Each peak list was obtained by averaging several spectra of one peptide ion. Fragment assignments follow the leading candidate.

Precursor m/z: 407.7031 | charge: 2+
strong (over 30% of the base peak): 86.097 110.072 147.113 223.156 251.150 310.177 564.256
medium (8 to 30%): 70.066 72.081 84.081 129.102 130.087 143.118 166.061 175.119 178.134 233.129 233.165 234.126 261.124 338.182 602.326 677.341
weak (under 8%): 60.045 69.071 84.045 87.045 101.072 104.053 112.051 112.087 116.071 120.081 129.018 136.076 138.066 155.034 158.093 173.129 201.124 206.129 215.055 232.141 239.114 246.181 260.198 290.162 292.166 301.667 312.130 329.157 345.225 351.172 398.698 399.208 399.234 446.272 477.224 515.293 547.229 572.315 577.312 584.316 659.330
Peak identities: imm(S) 60.05; imm(L/I) 86.10; imm(M) 104.05; imm(H) 110.07; imm(R-NH3) 112.09; y1-NH3 158.09; internal-LS-CO 173.13; y1 175.12; internal-LS 201.12; a2 223.16; y2 232.14; y4(2+) 239.11; b2 251.15; b6-NH3(2+) 312.13; y3-NH3 329.16; b3 338.18; parent-H2O(2+) 398.70; y4 477.22; y5-NH3 547.23; y5 564.26; y6-H2O 659.33; y6 677.34
Putative IDs:
#1 HLSMNGR, very high
Modified residues: none | Molecular formula: C32H55N13O10S | Monoisotopic mass: 813.3916 Da | Bonds covered: 5 of 6 | Source protein: Phosphoenolpyruvate-dependent phosphotransferase system (ptsP, P37177) | Protein positions: 688-694 | Species: Escherichia coli | Order not fixed by the main ion series: M4-N5

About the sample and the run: In terms of species, the sample is from Escherichia coli. Fragmentation mode: HCD.